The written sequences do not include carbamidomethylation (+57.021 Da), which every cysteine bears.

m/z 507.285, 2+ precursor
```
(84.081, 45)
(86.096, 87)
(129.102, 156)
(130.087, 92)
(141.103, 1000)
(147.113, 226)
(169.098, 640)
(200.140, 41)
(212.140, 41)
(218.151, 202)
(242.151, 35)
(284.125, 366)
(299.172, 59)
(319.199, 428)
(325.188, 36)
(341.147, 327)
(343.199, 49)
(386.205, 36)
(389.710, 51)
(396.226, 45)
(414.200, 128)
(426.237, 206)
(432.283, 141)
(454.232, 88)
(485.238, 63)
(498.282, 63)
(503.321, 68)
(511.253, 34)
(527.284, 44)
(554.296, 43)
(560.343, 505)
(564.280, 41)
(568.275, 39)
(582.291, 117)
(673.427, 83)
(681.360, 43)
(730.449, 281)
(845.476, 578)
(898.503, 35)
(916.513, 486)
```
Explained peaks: 84.081 = immonium K-NH3; 86.096 = immonium L/I; 129.102 = y1-H2O; 130.087 = y1-NH3; 141.103 = a2; 147.113 = y1; 169.098 = b2; 200.140 = y2-H2O; 218.151 = y2; 242.151 = IGA internal; 284.125 = b3; 299.172 = GIGA internal; 319.199 = y3; 341.147 = b4; 343.199 = GAIT internal; 426.237 = a5; 432.283 = y4; 454.232 = b5; 498.282 = parent-H2O²⁺; 503.321 = y5; 511.253 = b6; 554.296 = a7; 560.343 = y6; 564.280 = b7-H2O; 582.291 = b7; 673.427 = y7; 730.449 = y8; 845.476 = y9; 898.503 = y10-H2O; 916.513 = y10
ID: PADGIGAITAK
Est. probability: 0.99
Elemental formula: C44H76N12O15
Calculated mass: 1012.5553 Da
Intensity explained: 93%
Cleavages seen: 10 of 10
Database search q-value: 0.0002
Neutral mass: 1012.555 Da
Cleavage: one end was not made by the enzyme

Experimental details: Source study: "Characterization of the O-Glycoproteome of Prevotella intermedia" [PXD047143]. The sample comes from Prevotella intermedia ATCC 25611 = DSM 20706. Prevotella intermedia was fractionated into membrane, soluble, detergent-extracted inner membrane and outer membrane vesicle samples to characterise its O-glycoproteome. Some membrane and vesicle samples were partially deglycosylated with trifluoromethanesulfonic acid. Proteins were separated by SDS-PAGE into 12 gel segments, digested and analysed by LC-MS/MS. Experimental condition: strain: ATCC 25611. Proteolytic enzyme: trypsin. For these measurements the instrument was Orbitrap Fusion Lumos.